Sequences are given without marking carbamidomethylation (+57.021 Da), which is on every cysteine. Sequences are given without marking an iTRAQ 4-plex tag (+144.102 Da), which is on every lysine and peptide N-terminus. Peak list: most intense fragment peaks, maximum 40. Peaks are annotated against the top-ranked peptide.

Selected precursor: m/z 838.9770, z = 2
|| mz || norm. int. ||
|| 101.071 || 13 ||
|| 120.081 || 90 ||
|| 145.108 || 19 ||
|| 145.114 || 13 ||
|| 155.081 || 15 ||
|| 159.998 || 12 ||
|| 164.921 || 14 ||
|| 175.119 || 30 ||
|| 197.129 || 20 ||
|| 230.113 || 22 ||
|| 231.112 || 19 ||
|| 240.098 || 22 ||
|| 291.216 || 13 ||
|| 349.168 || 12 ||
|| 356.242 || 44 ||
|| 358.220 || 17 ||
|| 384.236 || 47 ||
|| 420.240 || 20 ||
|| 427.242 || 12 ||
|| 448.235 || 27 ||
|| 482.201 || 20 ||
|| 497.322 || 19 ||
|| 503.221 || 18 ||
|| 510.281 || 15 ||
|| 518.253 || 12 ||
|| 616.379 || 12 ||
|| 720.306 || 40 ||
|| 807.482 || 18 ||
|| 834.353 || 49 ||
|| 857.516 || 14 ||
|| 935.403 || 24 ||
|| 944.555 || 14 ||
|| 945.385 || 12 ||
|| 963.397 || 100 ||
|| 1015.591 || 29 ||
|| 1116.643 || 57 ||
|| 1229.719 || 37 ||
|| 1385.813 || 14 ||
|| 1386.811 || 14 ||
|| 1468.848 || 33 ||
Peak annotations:
175.119	y(1) +R
616.379	y(6)
857.516	y(9) +GLA
944.555	y(10) +S
1015.591	y(11) +A
1116.643	y(12) +T
1229.719	y(13) +I
1385.813	y(15) +GV
349.168	b(2) +M[Oxidation]G
448.235	b(3) +V
384.236	b(3)-CH4SO
497.322	b(4)-CH4SO
420.240	a(3)
145.108	whole tag
1386.811	y(15) iso1
Best candidate: M[Oxidation]GVITASGLAGLLSAR
P(correct): 99%
Matched intensity: 35%
Cleavages seen: 9 of 15
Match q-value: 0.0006
Protein match: MICOS complex subunit Mic27 (Apool, Q78IK4)
Location: 115-130
Neutral mass: 1675.939 Da
Order taken from the database: G8-A10, G11-A15

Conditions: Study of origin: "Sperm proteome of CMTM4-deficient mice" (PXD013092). The sample was taken from Mus musculus. Sample conditions: material: sperm; itraq mix: Cmtm4 knockout and wild type. Protein cleavage by trypsin. Measured on Q Exactive.